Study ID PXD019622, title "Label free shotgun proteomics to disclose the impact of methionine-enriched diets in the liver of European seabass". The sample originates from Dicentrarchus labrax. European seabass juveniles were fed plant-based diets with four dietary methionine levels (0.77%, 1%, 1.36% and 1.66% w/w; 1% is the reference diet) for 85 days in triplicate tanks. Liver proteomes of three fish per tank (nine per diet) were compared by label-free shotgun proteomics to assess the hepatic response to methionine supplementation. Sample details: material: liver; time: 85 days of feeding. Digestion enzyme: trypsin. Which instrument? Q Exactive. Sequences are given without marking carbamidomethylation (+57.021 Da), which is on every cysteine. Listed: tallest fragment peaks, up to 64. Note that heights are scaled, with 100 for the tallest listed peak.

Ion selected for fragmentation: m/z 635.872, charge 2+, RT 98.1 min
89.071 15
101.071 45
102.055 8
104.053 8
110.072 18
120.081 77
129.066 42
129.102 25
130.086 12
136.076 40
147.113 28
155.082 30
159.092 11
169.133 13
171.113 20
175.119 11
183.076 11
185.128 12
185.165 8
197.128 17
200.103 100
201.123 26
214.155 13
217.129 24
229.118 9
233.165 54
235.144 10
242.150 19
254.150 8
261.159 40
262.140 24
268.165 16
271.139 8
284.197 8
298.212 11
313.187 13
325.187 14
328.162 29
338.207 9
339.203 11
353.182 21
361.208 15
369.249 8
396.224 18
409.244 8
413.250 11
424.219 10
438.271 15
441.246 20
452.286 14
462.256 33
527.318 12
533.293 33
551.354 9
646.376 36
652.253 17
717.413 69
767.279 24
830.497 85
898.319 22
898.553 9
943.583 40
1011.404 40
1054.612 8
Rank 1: GAAQILALATVDK
P(correct): 0.99
Species: Dicentrarchus labrax
Order not fixed by the main ion series: G1-A2
Fragment assignments: 101.071 = a2, 129.066 = b2, 129.102 = y1-H2O, 130.086 = y1-NH3, 147.113 = y1, 185.128 = int LA, 200.103 = b3, 201.123 = int TV, 214.155 = int QI-CO, 242.150 = int QI, 262.140 = y2, 271.139 = int AAQ, 298.212 = int ILA, 313.187 = int AQI, 328.162 = b4, 361.208 = y3, 369.249 = int LALA, 413.250 = a5, 424.219 = b5-NH3, 441.246 = b5, 462.256 = y4, 527.318 = y10-H2O^2, 533.293 = y5, 646.376 = y6, 717.413 = y7, 830.497 = y8, 943.583 = y9, 1054.612 = y10-NH3